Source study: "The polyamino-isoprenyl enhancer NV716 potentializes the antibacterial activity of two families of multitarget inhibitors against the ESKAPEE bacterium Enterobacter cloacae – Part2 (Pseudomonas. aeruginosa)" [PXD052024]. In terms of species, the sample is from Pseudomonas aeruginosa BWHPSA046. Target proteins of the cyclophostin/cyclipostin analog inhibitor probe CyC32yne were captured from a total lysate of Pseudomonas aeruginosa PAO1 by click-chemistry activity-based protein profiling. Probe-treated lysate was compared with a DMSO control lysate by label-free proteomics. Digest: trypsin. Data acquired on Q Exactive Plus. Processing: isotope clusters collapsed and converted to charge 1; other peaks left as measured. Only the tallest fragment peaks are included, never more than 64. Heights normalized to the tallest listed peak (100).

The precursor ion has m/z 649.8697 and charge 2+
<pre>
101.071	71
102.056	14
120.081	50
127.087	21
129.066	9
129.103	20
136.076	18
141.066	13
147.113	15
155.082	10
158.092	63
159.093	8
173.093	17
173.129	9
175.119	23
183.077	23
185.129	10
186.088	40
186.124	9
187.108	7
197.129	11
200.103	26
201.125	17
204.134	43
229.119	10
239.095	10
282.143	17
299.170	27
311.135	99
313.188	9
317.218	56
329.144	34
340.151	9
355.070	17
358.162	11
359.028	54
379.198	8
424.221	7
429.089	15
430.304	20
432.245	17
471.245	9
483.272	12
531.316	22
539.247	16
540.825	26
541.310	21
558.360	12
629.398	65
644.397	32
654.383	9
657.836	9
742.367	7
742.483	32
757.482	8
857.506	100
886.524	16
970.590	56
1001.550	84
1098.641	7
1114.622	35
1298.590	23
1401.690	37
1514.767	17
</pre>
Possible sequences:
1) EAQLDLAQLLGK - 99%
Calculated monoisotopic mass: 1297.7242 Da
Error: +0.5 ppm
Backbone bonds with an ion: 10 of 11
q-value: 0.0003
Order not fixed by the main ion series: E1-A2
Peaks accounted for:
<pre>
101.071	71 = imm Q
102.056	14 = a1
120.081	50 = unknown
127.087	21 = unknown
129.066	9 = unknown
129.103	20 = y1-H2O
136.076	18 = unknown
141.066	13 = unknown
147.113	15 = y1
155.082	10 = unknown
158.092	63 = unknown
159.093	8 = unknown
173.093	17 = a2
173.129	9 = unknown
175.119	23 = unknown
183.077	23 = b2-H2O
185.129	10 = int(LA)
186.088	40 = unknown
186.124	9 = y2-H2O
187.108	7 = y2-NH3
197.129	11 = unknown
200.103	26 = int(AQ)
201.125	17 = int(LD-CO)
204.134	43 = y2
229.119	10 = int(LD)
239.095	10 = unknown
282.143	17 = unknown
299.170	27 = unknown
311.135	99 = b3-H2O
313.188	9 = int(AQL)
317.218	56 = y3
329.144	34 = b3
340.151	9 = unknown
355.070	17 = unknown
358.162	11 = unknown
359.028	54 = unknown
379.198	8 = unknown
424.221	7 = b4-H2O
429.089	15 = unknown
430.304	20 = y4
432.245	17 = unknown
471.245	9 = unknown
483.272	12 = unknown
531.316	22 = unknown
539.247	16 = b5-H2O
540.825	26 = y10-H2O++
541.310	21 = y10-NH3++
558.360	12 = y5
629.398	65 = y6
644.397	32 = unknown
654.383	9 = unknown
657.836	9 = unknown
742.367	7 = unknown
742.483	32 = y7
757.482	8 = unknown
857.506	100 = y8
886.524	16 = unknown
970.590	56 = y9
1001.550	84 = unknown
1098.641	7 = y10
1114.622	35 = unknown
1298.590	23 = unknown
1401.690	37 = unknown
1514.767	17 = unknown
</pre>